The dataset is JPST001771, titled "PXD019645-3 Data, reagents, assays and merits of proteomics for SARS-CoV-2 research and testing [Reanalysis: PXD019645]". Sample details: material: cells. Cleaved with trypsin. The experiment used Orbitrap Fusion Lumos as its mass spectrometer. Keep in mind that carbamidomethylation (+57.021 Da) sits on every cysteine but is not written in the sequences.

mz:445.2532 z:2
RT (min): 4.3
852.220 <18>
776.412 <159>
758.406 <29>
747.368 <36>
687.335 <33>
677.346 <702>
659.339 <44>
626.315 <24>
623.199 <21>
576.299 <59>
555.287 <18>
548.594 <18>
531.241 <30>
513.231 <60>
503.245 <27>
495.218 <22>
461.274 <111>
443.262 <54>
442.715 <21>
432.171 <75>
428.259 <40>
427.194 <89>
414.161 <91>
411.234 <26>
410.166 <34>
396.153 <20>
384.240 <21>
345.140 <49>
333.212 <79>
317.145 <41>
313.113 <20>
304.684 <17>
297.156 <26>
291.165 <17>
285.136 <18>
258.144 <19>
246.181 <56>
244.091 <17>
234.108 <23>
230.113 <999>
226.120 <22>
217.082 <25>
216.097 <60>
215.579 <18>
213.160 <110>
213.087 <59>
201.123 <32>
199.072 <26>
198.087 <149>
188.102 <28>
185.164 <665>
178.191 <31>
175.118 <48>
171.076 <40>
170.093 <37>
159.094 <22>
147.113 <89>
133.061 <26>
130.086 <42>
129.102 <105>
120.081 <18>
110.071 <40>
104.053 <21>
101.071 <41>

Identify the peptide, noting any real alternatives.
LVTDQSVK
ID confidence: 99%
Other possibilities: none close

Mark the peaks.
y1 at 147.11 | y2 at 246.18 | y3 at 333.21 | y4 at 461.27 | y5 at 576.30 | y6 at 677.35 | y7 at 776.41 | b2 at 213.16 | y1-H2O at 129.10 | y1-NH3 at 130.09 | y4-H2O at 443.26 | y6-H2O at 659.34 | y7-H2O at 758.41 | b6-H2O at 626.32 | a2 at 185.16 | internal QS-CO at 188.10 | internal QS-H2O at 198.09 | internal TD-H2O at 199.07 | internal VT at 201.12 | internal QS at 216.10 | internal TD at 217.08 | internal DQ at 244.09 | internal TDQ at 345.14 | internal TDQS at 432.17 | immonium Q at 101.07